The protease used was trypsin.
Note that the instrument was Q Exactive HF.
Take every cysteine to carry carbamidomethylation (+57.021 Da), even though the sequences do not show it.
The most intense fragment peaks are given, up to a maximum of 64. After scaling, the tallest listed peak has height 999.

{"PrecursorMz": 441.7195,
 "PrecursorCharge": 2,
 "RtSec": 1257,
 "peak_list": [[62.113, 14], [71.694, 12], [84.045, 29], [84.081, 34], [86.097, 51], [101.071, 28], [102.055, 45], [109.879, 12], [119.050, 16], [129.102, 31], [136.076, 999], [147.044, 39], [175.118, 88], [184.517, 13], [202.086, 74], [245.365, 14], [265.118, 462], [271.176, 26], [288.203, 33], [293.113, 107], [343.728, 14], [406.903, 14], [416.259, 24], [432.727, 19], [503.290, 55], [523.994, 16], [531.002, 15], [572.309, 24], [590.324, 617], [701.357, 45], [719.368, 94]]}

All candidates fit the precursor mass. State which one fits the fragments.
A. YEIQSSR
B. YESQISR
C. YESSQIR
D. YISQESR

C

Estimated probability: 0.99
Peak assignments:
175.118: y1
288.203: y2
416.259: y3
503.290: y4
590.324: y5
719.368: y6
293.113: b2
271.176: y2-NH3
572.309: y5-H2O
701.357: y6-H2O
265.118: a2
84.045: Imm-E-H2O
86.097: Imm-L/I
101.071: Imm-Q
102.055: Imm-E
136.076: Imm-Y